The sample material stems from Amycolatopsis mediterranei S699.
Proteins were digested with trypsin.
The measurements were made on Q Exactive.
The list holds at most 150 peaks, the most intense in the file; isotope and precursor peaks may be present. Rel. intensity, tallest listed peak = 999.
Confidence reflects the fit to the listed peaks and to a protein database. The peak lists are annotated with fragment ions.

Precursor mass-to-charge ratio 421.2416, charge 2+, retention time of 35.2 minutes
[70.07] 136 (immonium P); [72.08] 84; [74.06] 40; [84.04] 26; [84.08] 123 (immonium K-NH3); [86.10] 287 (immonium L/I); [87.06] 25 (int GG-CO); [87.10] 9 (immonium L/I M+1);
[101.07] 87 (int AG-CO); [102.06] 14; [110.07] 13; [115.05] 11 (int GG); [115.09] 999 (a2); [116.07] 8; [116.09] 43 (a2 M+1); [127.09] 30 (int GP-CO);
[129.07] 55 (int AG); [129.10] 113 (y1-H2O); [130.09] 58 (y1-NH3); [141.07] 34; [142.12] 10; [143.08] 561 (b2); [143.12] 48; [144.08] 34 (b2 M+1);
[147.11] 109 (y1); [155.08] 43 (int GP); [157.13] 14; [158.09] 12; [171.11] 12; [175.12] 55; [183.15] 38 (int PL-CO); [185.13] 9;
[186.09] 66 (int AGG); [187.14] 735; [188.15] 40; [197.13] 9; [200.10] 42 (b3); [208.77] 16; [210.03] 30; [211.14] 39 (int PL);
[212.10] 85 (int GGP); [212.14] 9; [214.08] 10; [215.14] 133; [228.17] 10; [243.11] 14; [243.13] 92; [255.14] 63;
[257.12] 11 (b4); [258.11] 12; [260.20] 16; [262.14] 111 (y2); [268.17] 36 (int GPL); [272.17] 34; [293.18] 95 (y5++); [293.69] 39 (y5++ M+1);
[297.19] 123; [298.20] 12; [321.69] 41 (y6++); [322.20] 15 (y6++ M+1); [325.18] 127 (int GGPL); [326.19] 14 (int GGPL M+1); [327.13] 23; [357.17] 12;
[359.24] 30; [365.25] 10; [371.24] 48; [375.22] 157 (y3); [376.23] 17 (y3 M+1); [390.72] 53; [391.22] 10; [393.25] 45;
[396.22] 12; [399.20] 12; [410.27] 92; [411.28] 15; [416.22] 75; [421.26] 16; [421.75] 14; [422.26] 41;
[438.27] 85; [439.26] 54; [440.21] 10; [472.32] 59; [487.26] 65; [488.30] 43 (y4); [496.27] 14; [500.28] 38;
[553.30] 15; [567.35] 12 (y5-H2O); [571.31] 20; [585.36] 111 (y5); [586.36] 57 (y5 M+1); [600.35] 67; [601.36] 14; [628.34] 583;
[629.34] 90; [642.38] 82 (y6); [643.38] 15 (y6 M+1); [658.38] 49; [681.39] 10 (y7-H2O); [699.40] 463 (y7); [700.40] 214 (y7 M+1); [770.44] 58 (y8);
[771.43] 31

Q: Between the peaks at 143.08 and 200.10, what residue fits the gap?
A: Spacing 57.02 -> glycine (G), residue mass 57.02.

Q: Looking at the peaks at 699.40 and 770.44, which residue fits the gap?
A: gap=71.04; residue=alanine (A); residue mass=71.04

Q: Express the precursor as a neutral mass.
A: 840.469 Da. Working: subtract the proton mass 1.00728 from the m/z, then multiply by 2.

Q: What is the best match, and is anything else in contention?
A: {"AAGGPLLDK": "99%"}

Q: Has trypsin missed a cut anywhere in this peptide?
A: Missed cleavages: none.

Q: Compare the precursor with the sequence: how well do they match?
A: Expected m/z 421.2425; deviation -2.2 ppm.